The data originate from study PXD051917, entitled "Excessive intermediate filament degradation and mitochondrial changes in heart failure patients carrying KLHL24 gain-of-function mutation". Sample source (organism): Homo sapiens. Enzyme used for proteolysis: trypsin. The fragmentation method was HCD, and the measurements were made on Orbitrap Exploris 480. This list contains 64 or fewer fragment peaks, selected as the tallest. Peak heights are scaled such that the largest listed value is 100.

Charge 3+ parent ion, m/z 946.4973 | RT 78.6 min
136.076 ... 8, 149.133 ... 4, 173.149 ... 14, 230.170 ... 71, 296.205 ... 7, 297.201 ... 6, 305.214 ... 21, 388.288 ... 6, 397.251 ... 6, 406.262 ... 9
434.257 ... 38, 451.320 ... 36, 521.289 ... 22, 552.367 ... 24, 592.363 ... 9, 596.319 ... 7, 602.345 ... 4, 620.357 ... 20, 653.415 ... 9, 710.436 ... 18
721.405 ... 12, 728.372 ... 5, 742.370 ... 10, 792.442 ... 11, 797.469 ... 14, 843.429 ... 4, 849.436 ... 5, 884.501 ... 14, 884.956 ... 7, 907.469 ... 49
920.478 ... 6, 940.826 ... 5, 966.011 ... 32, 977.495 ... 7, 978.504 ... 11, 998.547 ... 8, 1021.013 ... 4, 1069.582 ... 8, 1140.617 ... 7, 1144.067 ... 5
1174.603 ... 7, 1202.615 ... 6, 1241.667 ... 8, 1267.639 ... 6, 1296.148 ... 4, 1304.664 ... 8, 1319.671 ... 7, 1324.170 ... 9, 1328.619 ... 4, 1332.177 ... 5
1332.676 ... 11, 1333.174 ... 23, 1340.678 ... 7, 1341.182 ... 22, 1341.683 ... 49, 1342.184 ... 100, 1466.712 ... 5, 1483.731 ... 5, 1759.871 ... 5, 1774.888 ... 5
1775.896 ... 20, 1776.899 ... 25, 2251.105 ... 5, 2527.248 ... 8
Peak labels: b6 at 907.469; b1 at 434.257; y1 at 451.320; y16++ at 966.011; y2 at 552.367; b2 at 521.289; whole tag at 305.214; b3 at 620.357; y4 at 710.436; y5 at 797.469; y6 at 884.501; b4 at 721.405; b5 at 792.442; b7 at 978.504; b11++ at 742.370; y3 at 653.415; a3 at 592.363; a1 at 406.262; Imm-Y at 136.076; y10 at 1241.667; y7 at 998.547; y8 at 1069.582; b9-NH3 at 1174.603; b16++ at 977.495; b9++ at 596.319; b14++ at 884.956; y9 at 1140.617; y21++ at 1202.615; b15++ at 920.478; precursor-NH3+++ at 940.826; b13++ at 849.436; b11-NH3 at 1466.712; b11 at 1483.731; b3-H2O at 602.345; b17++ at 1021.013
Call: [+304.2071]-ESVTADAGRYEITAANSSGTTK[+304.2071]
Match probability: 99%
Other possibilities: none
Chemical formula: C107[13C]14H199N29[15N]4O44
Calculated monoisotopic mass: 2836.4700 Da
Mass error: +0.0 ppm
Explained intensity: 51%
Source protein: Titin (TTN, Q8WZ42)
Order not fixed by the main ion series: G8-R9, Y10-E11